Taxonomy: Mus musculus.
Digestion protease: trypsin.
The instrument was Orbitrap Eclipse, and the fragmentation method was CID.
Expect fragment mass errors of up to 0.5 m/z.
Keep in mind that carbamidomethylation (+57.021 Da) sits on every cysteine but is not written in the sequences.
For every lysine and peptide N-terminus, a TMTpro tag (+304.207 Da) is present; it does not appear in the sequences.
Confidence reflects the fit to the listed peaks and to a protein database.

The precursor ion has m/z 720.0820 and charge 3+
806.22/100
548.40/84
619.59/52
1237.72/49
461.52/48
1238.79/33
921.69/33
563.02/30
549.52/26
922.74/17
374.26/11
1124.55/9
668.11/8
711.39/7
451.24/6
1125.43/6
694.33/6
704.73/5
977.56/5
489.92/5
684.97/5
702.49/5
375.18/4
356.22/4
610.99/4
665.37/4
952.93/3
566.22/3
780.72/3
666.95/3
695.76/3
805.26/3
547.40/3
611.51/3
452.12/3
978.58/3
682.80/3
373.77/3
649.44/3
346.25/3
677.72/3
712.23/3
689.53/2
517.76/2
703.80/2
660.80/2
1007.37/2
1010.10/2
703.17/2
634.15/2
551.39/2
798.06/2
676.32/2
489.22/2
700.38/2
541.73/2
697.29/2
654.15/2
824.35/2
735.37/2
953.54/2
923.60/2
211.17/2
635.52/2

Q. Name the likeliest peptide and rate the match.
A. SIEDDIFIPLYPK (99%)

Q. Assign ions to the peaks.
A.
mz,ion
806.22,b11²⁺
548.40,y2
619.59,b8²⁺
1237.72,b8
461.52,y5²⁺
1238.79,b8 M+1
921.69,y5
563.02,b7²⁺
549.52,y2 M+1
922.74,y5 M+1
1124.55,b7
668.11,b9²⁺
711.39,y3
451.24,y1
1125.43,b7 M+1
977.56,b6
978.58,b6 M+1
712.23,y3 M+1

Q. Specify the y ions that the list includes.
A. y1, y2, y3 and y5.

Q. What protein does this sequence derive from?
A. Intron Large complex component GCFC2 (Gcfc2, Q8BKT3), residues 605 to 617.

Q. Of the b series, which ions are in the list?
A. b6, b7, b8, b9 and b11.

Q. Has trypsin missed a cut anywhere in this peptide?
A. Missed sites: 0.